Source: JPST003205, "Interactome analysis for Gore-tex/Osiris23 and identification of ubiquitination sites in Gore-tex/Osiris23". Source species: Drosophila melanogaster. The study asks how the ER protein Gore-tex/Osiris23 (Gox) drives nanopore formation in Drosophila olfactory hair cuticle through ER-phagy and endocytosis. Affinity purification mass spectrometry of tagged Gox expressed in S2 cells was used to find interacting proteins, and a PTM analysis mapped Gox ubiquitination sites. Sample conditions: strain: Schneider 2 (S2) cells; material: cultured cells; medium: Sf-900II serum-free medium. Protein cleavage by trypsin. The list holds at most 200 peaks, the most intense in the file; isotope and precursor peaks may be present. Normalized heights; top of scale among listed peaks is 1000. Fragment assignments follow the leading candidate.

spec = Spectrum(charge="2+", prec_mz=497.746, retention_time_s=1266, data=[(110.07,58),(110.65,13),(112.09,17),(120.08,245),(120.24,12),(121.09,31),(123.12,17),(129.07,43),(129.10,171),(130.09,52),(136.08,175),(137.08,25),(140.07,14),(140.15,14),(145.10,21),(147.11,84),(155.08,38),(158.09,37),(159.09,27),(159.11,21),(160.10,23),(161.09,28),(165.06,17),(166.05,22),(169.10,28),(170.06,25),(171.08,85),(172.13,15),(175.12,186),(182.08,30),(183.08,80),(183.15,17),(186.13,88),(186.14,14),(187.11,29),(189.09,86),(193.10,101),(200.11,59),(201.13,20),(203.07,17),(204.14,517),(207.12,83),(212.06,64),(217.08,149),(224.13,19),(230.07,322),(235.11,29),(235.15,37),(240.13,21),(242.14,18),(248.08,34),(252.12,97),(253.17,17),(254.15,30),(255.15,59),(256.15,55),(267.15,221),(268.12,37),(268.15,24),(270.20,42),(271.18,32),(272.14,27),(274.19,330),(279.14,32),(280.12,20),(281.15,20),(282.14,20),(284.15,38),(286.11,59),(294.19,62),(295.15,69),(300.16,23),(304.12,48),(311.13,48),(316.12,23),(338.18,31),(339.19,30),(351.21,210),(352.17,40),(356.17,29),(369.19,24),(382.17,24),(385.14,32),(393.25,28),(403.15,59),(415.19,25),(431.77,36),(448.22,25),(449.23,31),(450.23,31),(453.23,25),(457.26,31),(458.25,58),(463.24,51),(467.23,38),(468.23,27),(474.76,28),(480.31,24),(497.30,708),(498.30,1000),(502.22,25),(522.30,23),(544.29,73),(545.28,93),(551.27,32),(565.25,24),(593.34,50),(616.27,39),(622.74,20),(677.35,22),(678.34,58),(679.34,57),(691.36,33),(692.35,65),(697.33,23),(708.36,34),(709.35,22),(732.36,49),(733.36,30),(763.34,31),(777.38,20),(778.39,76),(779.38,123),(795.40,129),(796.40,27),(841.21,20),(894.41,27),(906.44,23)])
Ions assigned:
147.11 y1 +K
294.19 y2 +F
393.25 y3 +V
522.30 y4 +E
593.34 y5 +A
708.36 y6 +D
795.40 y7 +S
200.11 b2 +AQ
129.10 y1-H2O
130.09 y1-NH3
777.38 y7-H2O
906.44 y8-NH3
453.23 y8-H2O++
183.08 b2-NH3
385.14 b4-NH3
120.08 immonium F
121.09 immonium F M+1
Peptide: AQSDAEVFK - 90%
PTMs: none
Formula: C43H67N11O16
Monoisotopic mass: 993.4767 Da
Explained intensity: 13%
From protein: Ribosome biogenesis protein NSA2 homolog (Ip259, O76994)
Residues: 125-133
Organism: Drosophila melanogaster
Precursor neutral mass: 993.477 Da